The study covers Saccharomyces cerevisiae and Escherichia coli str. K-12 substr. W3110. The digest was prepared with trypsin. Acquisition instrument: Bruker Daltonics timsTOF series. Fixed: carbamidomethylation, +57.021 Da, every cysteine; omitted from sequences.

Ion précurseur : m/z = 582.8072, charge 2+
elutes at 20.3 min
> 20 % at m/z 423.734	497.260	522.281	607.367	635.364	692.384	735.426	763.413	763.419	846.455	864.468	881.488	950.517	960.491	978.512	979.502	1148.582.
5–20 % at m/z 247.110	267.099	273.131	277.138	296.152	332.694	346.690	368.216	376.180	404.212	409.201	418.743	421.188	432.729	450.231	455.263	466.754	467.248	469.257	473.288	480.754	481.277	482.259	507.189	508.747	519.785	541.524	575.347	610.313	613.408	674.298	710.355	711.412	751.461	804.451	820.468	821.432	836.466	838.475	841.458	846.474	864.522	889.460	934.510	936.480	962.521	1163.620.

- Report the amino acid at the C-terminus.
  A, that is, alanine.

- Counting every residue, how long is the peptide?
  11 amino acid residues.

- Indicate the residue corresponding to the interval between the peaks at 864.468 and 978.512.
  Gap: 114.044 | Match: asparagine (N) | Residue mass: 114.043

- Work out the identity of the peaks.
  b3 409.20
b4 522.28
b5 635.36
b6 692.38
b6 2+ 346.69
b7 763.42
b8 864.47
b8 2+ 432.73
b9 978.51
b2-NH3 277.14
b8-H2O 846.46
b8-H2O 2+ 423.73
b9-H2O 960.49
b9-H2O 2+ 480.75
a5 607.37
a7 735.43
a9 950.52

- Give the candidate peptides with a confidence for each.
  HRDLLGATNPA [secure, 99%]

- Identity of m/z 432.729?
  That peak, m/z 432.729, is b8 2+: the first 8 residues (HRDLLGAT), charge 2+.

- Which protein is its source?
  Nucleoside diphosphate kinase (ndk, P0A764, Escherichia coli), residues 86 to 96.